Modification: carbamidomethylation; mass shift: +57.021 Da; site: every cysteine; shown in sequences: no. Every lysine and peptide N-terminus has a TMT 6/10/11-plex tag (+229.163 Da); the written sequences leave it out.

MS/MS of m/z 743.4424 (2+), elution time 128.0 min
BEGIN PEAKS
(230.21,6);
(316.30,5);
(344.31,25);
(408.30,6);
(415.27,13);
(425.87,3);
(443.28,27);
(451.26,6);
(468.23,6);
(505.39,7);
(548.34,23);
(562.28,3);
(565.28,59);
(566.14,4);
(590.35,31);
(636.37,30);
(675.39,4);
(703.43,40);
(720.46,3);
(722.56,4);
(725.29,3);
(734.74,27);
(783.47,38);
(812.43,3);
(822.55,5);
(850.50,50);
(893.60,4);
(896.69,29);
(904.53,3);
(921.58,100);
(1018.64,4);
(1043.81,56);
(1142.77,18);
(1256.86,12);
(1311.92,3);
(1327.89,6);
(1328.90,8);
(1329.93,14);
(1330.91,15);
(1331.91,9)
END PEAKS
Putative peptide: NVFLFAPPPVR
Match confidence: 99%
Molecular formula: C70[13C]4H113N16[15N]O15
Calculated monoisotopic mass: 1484.8707 Da
Precursor mass error: -0.3 ppm
Bond coverage: 8 of 10
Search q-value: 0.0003
Stretches of unproven order: P8-V10
Peak labels: 316.30 -> a1+, 344.31 -> b1+, 415.27 -> a2+, 443.28 -> b2+, 451.26 -> y4-NH3+, 468.23 -> y4+, 548.34 -> y5-NH3+, 562.28 -> a3+, 565.28 -> y5+, 566.14 -> y5+ 13C, 590.35 -> b3+, 636.37 -> y6+, 675.39 -> a4+, 703.43 -> b4+, 734.74 -> precursor-H2O++, 783.47 -> y7+, 822.55 -> a5+, 850.50 -> b5+, 893.60 -> a6+, 896.69 -> y8+, 904.53 -> b6-NH3+, 921.58 -> b6+, 1018.64 -> b7+, 1043.81 -> y9+, 1142.77 -> y10+, 1311.92 -> b10+

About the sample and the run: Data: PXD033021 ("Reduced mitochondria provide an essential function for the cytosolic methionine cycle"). Sample: Paratrimastix pyriformis. The sample: material: cells; tmt channels: differential centrifugation subcellular fractions (LOPIT). Cleavage enzyme: trypsin. Which instrument and fragmentation? Orbitrap Fusion and CID. Fragment tolerance: 0.5 m/z.